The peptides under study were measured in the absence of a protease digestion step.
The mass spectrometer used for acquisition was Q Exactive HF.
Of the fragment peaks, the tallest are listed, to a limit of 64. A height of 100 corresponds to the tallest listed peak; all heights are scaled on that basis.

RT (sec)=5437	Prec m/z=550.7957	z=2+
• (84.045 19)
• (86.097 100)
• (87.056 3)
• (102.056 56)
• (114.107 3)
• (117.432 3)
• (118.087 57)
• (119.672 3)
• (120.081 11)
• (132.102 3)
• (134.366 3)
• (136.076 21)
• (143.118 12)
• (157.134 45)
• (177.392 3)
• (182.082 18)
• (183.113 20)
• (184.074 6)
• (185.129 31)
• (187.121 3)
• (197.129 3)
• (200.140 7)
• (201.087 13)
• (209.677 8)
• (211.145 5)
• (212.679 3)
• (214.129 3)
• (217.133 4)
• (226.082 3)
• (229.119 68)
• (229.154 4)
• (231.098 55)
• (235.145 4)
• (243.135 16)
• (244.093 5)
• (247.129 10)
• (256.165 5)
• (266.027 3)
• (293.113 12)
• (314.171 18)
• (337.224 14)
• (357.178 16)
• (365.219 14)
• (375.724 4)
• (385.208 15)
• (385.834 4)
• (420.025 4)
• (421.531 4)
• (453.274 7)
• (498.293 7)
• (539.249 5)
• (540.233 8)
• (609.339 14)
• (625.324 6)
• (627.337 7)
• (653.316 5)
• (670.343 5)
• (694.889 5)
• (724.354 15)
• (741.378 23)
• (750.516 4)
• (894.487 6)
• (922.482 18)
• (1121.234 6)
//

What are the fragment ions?
y1 (118.087), y2 (247.129), b2 (185.129), b3 (256.165), b4 (385.208), b5 (498.293), b6 (627.337), b7 (741.378), y2-H2O (229.119), b7-NH3 (724.354), a2 (157.134), AE internal (201.087), EN-H2O internal (226.082), EL internal (243.135), EN internal (244.093), LAE internal (314.171), LEN internal (357.178), imm(E-H2O) (84.045), imm(L/I) (86.097), imm(N) (87.056), imm(E) (102.056)

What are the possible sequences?
ALAELENIEV, almost certain, 99%